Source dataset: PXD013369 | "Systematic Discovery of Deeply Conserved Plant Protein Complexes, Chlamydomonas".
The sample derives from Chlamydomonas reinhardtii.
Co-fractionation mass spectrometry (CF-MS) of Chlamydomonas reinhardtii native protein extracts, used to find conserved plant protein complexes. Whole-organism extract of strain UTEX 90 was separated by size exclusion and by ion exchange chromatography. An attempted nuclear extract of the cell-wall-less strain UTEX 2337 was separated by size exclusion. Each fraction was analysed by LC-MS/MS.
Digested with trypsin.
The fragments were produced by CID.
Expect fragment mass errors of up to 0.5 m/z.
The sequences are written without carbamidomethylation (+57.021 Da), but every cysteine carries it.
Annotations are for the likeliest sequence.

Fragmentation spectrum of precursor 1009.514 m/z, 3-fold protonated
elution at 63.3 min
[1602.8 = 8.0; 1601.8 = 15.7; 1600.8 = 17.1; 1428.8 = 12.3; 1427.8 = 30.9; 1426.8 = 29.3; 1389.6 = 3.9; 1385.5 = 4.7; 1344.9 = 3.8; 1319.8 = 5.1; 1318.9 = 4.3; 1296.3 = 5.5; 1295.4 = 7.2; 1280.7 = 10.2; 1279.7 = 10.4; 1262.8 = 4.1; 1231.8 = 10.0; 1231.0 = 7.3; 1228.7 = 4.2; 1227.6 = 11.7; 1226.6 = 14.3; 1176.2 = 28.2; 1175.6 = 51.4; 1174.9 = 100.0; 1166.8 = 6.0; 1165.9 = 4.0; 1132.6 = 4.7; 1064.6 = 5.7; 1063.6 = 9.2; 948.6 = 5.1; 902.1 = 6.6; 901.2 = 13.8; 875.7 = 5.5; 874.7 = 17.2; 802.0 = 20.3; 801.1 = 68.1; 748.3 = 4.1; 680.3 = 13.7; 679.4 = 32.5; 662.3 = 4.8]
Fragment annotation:
y8: 948.6
y9: 1063.6
y10: 1226.6
y11: 1389.6
y13: 1600.8
y13^2: 801.1
y14^2: 874.7
y19^2: 1174.9
y20^2: 1231.0
y21^2: 1295.4
y22^2: 1344.9
b7: 679.4
b11: 1132.6
b12: 1279.7
b13: 1426.8
b16^2: 901.2
b23^2: 1318.9
b7-NH3: 662.3
b7 iso1: 680.3
y9 iso1: 1064.6
y10 iso1: 1227.6
b12 iso1: 1280.7
b13 iso1: 1427.8
y13 iso1: 1601.8
Peptide candidates: {"AGPLVQIPLQDFFPNYYDDSLELMLK": "90%"}
Elemental formula: C142H212N30O41S
Share of listed intensity explained: 71%
Bond coverage: 12 of 25
Organism: Chlamydomonas reinhardtii
Order not shown by the fragments: A1-L4, P8-D11, P14-N15, D19-L23, M24-K26